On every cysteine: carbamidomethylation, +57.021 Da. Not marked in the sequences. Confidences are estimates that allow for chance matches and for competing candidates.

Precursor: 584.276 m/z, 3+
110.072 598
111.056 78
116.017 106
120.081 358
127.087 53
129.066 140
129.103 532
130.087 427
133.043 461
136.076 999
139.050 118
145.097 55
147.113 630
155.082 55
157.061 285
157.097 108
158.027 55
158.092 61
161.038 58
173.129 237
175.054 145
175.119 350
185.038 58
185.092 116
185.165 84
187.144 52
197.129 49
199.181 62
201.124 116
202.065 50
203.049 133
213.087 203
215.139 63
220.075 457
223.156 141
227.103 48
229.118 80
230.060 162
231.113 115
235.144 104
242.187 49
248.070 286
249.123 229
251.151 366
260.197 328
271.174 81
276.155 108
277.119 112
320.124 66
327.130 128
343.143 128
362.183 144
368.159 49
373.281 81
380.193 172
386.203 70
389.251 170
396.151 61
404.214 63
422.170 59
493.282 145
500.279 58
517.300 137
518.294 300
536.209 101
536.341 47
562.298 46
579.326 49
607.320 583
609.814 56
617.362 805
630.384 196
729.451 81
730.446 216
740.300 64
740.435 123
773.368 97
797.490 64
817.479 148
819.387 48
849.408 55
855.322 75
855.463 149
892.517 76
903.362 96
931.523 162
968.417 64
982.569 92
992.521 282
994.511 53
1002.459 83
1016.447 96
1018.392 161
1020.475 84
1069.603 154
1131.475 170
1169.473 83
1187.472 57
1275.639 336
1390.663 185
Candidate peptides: {"CSIDGPEHDGFYLLK": "confident"}
Elemental formula: C78H115N19O25S; Intensity explained: 42%; Backbone bonds with an ion: 11 of 14; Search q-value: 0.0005; Measured neutral mass: 1749.806 Da; Residues whose order the peaks leave open: C1-S2, P6-E7, G10-F11
Peak assignments: [(147.113, "y1"), (260.197, "y2"), (373.281, "y3"), (187.144, "y3^2"), (536.341, "y4"), (740.435, "y6"), (855.463, "y7"), (992.521, "y8"), (609.814, "y10^2"), (1275.639, "y11"), (1390.663, "y12"), (248.070, "b2"), (129.103, "y1-18"), (130.087, "y1-17"), (242.187, "y2-18"), (230.060, "b2-18"), (343.143, "b3-18"), (133.043, "a1"), (220.075, "a2"), (320.124, "int(DGF)"), (368.159, "int(GFY)"), (536.209, "int(PEHDG)"), (110.072, "immonium H"), (120.081, "immonium F"), (136.076, "immonium Y")]

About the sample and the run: Species listed for the study: Spodoptera frugiperda and Trichoplusia ni. Sample details: strain: Sf21; material: cells; extract: tryptic peptides, high pH reversed-phase prefractionated; method: MaxQuant Andromeda peak list, HCD FTMS. The protein sample was treated with trypsin for digestion. The peak lists were processed by MaxQuant, which moves fragments of known charge to their 1+ m/z.